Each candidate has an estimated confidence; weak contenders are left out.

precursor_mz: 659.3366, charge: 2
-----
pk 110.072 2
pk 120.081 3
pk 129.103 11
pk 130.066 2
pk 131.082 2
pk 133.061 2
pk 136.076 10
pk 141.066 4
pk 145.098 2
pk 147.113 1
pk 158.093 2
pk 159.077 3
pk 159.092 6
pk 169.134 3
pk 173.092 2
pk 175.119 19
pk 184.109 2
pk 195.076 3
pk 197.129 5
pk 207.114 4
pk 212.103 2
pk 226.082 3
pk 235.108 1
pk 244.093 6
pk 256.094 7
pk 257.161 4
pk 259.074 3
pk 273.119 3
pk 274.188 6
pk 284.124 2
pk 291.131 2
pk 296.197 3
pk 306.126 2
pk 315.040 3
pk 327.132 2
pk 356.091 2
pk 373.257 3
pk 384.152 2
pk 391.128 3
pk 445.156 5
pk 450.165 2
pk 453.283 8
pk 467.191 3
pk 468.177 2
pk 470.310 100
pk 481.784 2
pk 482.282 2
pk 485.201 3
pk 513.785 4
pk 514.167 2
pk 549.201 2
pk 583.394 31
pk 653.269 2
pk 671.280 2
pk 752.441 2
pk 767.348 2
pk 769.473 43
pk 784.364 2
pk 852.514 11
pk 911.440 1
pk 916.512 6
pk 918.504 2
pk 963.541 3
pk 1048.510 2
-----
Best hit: GTDQM(+15.99)WLPVVR, almost certain, 99%
Mods: oxidation on M5; Explained intensity: 74%; Bond coverage: 8 of 10; Protein's organism: Homo sapiens; Observed mass: 1316.659 Da; Residues the ladder does not order: G1-T2, D3-Q4
Peak assignments:
y1 175.119
y2 274.188
y3 373.257
y4 470.310
y5 583.394
y6 769.473
y7 916.512
b2 159.077
b5 549.201
y1-NH3 158.093
y2-NH3 257.161
y4-NH3 453.283
y6-NH3 752.441
y7-CH4SO 852.514
b2-H2O 141.066
b3-H2O 256.094
b4-H2O 384.152
b5-CH4SO 485.201
b6-CH4SO 671.280
b7-CH4SO 784.364
a2 131.082
internal PV-CO 169.134
internal PV 197.129
internal DQ 244.093
internal PVV 296.197
internal DQM(+15.99) 391.128
immonium W 159.092

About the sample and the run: Sample from Homo sapiens. For these spectra the fragmentation method was HCD.